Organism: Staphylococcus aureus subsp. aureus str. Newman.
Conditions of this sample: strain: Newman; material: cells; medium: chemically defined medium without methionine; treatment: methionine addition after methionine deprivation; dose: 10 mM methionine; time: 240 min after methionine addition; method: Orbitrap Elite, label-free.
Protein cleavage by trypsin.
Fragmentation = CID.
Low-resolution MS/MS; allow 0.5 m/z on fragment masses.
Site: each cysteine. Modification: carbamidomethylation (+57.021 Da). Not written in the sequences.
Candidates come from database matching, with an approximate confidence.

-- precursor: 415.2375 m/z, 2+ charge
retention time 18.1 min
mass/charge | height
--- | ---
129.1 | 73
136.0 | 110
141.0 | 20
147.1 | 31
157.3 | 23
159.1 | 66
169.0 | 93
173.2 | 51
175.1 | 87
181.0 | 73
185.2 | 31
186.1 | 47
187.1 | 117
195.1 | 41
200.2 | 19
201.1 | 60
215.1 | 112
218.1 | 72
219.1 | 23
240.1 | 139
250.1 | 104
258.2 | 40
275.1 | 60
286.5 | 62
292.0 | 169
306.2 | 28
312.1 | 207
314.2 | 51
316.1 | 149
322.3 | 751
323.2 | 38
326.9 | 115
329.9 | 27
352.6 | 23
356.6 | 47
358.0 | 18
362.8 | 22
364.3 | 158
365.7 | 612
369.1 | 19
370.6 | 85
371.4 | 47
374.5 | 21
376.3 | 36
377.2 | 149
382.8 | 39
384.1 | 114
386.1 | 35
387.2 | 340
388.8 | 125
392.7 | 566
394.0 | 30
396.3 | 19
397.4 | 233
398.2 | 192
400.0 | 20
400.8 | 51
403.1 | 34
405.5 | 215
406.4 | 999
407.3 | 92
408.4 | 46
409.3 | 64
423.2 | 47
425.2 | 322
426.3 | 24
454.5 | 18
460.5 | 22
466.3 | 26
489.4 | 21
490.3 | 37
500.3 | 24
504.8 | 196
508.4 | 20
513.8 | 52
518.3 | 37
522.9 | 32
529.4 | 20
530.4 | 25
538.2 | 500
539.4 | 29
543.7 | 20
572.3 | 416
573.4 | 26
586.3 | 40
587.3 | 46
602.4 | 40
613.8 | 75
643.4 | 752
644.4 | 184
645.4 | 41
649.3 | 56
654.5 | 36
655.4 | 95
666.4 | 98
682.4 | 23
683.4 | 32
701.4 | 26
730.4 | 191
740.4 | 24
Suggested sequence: VSAFIHR (0.99)
Formula: C38H60N12O9; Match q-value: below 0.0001; Protein's organism: Staphylococcus aureus; Precursor neutral mass: 828.460 Da; Order taken from the database: none
Assigned peaks:
| m/z | ion |
|---|---|
| 159.1 | a2 |
| 169.0 | b2-H2O |
| 175.1 | y1 |
| 187.1 | b2 |
| 240.1 | b3-H2O |
| 258.2 | b3 |
| 312.1 | y2 |
| 322.3 | y5++ |
| 365.7 | y6++ |
| 377.2 | a4 |
| 387.2 | b4-H2O |
| 406.4 | precursor-H2O++ |
| 425.2 | y3 |
| 426.3 | y3 isotope |
| 500.3 | b5-H2O |
| 518.3 | b5 |
| 572.3 | y4 |
| 573.4 | y4 isotope |
| 643.4 | y5 |
| 644.4 | y5 isotope |
| 655.4 | b6 |
| 730.4 | y6 |